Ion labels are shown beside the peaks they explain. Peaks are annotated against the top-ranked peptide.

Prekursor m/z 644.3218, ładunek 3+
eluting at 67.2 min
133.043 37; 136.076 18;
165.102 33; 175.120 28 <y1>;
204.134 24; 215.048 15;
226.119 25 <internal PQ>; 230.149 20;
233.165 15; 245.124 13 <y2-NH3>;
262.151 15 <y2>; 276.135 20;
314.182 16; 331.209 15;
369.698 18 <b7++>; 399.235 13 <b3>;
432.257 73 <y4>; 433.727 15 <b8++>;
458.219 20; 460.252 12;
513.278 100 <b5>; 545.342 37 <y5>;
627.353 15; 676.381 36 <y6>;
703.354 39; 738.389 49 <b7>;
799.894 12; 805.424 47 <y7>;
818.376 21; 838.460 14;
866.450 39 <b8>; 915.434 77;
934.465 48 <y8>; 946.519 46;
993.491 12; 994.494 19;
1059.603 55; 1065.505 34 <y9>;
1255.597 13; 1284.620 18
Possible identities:
1. RIEGGPQQMEEMIGLSR: 0.99
Mods: none | Molecular formula: C79H135N25O27S2 | Precursor mass error: +1.8 ppm | Cleavages seen: 11 of 16 | Protein match: Uncharacterized protein (DPMN_012308, A0A9D4N5A3) | Species: Dreissena polymorpha | Order not fixed by the main ion series: R1-E3, P6-Q7, G14-L15

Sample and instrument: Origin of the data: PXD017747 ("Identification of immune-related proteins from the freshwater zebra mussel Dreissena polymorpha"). Sample organism: Dreissena polymorpha. Digested with trypsin. Which instrument? Q Exactive HF.